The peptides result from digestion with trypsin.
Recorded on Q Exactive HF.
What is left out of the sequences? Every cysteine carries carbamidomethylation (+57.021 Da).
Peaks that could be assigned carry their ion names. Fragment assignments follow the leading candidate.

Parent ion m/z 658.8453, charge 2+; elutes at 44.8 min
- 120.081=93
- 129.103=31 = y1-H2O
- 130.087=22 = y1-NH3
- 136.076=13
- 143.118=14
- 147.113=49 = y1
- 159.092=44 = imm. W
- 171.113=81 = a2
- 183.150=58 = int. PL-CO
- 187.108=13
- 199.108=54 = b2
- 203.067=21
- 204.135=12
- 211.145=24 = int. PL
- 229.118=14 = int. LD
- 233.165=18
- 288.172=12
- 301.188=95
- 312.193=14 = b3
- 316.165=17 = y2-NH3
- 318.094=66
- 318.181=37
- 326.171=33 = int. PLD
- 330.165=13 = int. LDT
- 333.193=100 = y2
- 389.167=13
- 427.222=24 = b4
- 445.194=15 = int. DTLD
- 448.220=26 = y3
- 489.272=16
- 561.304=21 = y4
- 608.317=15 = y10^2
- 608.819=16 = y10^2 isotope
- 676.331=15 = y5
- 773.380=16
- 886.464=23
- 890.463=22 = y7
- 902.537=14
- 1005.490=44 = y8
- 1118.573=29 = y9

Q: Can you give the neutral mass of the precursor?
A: 1315.676 Da, which is the difference m/z − 1.00728 multiplied by 2.

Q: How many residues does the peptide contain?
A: A total of 11 residues.

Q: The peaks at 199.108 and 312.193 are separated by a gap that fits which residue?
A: gap=113.085; residue=leucine or isoleucine (L/I); residue mass=113.084

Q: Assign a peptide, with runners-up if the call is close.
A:
#1 TPLDTLDIDWK (prob. 99%)

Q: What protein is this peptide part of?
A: Putative defense protein (Q25313, Locusta migratoria), residues 118 to 128.

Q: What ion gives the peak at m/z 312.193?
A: m/z 312.193 is b3: the first 3 residues (TPL), charge 1+.